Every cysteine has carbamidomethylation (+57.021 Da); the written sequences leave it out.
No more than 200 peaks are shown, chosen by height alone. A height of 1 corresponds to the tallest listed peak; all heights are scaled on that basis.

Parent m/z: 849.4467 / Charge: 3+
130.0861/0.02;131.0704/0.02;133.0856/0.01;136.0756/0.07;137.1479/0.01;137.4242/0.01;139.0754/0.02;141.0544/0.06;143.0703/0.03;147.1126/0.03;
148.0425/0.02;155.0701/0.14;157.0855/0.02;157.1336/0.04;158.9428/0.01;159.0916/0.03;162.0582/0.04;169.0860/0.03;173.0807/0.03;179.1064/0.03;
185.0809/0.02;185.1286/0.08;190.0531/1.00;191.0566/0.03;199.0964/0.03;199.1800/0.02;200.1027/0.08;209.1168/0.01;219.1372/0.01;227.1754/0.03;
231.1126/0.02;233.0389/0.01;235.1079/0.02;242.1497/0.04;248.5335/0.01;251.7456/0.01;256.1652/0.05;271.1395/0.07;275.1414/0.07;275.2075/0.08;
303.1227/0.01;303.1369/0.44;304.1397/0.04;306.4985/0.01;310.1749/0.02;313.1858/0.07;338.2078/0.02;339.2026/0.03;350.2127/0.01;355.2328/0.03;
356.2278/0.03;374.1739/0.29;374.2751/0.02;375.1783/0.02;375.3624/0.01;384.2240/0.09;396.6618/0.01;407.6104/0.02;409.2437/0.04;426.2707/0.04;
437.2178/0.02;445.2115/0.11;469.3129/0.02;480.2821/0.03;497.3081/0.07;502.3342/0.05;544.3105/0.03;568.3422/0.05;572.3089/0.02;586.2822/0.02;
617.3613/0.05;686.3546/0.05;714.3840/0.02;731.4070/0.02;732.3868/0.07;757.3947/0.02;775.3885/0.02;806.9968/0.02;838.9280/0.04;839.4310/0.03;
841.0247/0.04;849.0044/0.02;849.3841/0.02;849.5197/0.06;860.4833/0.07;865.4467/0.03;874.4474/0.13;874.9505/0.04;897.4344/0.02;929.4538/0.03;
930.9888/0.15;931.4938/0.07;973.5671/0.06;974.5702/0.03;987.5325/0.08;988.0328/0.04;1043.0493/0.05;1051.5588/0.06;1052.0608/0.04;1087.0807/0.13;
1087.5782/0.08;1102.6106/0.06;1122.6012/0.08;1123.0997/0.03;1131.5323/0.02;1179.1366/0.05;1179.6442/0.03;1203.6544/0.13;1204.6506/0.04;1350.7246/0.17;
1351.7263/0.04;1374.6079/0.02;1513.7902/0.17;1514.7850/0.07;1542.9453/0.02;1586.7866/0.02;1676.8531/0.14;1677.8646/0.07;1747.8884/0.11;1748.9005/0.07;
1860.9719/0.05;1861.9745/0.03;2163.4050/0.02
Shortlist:
1. [+42.0106]-M[+15.9949]IAAQLLAYYFTELKDDQVKK [99%]
Modifications: acetylation on the N-terminus and oxidation on M1
Elemental formula: C117H184N26O35S
Error: +1.7 ppm
Share of listed intensity explained: 80%
Bond coverage: 20 of 20
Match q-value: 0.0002
Neutral mass: 2545.318 Da
Assigned peaks:
m/z 147.11: y1
m/z 275.21: y2
m/z 374.28: y3
m/z 502.33: y4
m/z 617.36: y5
m/z 732.39: y6
m/z 860.48: y7
m/z 973.57: y8
m/z 1102.61: y9
m/z 1203.65: y10
m/z 1350.72: y11
m/z 1513.79: y12
m/z 757.39: y12++
m/z 1676.85: y13
m/z 838.93: y13++
m/z 1747.89: y14
m/z 874.45: y14++
m/z 1860.97: y15
m/z 930.99: y15++
m/z 987.53: y16++
m/z 1051.56: y17++
m/z 1087.08: y18++
m/z 1122.60: y19++
m/z 1179.14: y20++
m/z 190.05: b1
m/z 303.14: b2
m/z 374.17: b3
m/z 445.21: b4
m/z 686.35: b6
m/z 130.09: y1-NH3
m/z 714.38: y6-H2O
m/z 865.45: y14-H2O++
m/z 1043.05: y17-NH3++
m/z 310.17: b3-CH4SO
m/z 162.06: a1
m/z 275.14: a2
m/z 157.13: int(IA-CO)
m/z 185.13: int(IA)
m/z 199.18: int(LL-CO)
m/z 200.10: int(AQ)
m/z 227.18: int(LL)
m/z 235.11: int(AY)
m/z 242.15: int(QL)
m/z 256.17: int(IAA)
m/z 271.14: int(AAQ)
m/z 313.19: int(AQL)
m/z 355.23: int(QLL)
m/z 356.23: int(QVK)
m/z 384.22: int(IAAQ)
m/z 426.27: int(AQLL)
m/z 136.08: immonium Y
m/z 191.06: b1 13C
m/z 304.14: b2 13C
m/z 375.18: b3 13C
m/z 839.43: y13++ 13C
m/z 874.95: y14++ 13C
m/z 931.49: y15++ 13C
m/z 974.57: y8 13C
m/z 988.03: y16++ 13C
m/z 1052.06: y17++ 13C
m/z 1087.58: y18++ 13C
m/z 1123.10: y19++ 13C
m/z 1179.64: y20++ 13C
m/z 1204.65: y10 13C
m/z 1351.73: y11 13C
m/z 1514.79: y12 13C
m/z 1677.86: y13 13C
m/z 1748.90: y14 13C
m/z 1861.97: y15 13C

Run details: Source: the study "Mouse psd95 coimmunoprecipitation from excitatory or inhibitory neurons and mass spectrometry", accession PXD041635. Species: Mus musculus. Experimental condition: genotype: PSD95-GFP knock-in, Cre in vGAT inhibitory neurons; neuron type: inhibitory; extract: GFP nanobody pull-down of PSD95 complexes. The sample was digested using trypsin. Setup: LTQ, HCD.